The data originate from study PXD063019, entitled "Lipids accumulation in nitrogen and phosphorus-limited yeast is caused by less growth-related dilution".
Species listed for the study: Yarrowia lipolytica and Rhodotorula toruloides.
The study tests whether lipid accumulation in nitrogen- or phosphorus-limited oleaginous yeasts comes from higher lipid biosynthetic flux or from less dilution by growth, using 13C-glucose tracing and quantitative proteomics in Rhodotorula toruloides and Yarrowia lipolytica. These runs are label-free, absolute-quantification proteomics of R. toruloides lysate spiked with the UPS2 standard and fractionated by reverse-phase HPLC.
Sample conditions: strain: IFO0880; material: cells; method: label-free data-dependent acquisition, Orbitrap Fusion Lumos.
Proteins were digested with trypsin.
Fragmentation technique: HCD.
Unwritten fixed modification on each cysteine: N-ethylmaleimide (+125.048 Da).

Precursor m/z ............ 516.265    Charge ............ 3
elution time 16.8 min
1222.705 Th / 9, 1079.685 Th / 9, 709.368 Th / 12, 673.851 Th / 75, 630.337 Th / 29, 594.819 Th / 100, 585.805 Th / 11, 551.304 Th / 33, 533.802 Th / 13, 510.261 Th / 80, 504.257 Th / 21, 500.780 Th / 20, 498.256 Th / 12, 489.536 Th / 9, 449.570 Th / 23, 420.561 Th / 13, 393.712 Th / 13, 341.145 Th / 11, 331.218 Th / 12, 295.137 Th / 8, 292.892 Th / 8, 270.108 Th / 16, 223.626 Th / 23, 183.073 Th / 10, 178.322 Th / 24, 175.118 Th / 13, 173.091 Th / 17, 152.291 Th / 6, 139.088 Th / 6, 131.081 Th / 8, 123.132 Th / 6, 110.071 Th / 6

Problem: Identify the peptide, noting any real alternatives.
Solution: {"EASASTTLKPDDRR": "very strong"}

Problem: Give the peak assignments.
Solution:
173.091 → a2
175.118 → y1
183.073 → b2-H2O
223.626 → y3²⁺
270.108 → b3-H2O
331.218 → y2
341.145 → b4-H2O
393.712 → y6²⁺
420.561 → y11³⁺
449.570 → y12³⁺
500.780 → y8²⁺
510.261 → p-H2O³⁺
551.304 → y9²⁺
594.819 → y10²⁺
630.337 → y11²⁺
673.851 → y12²⁺
709.368 → y13²⁺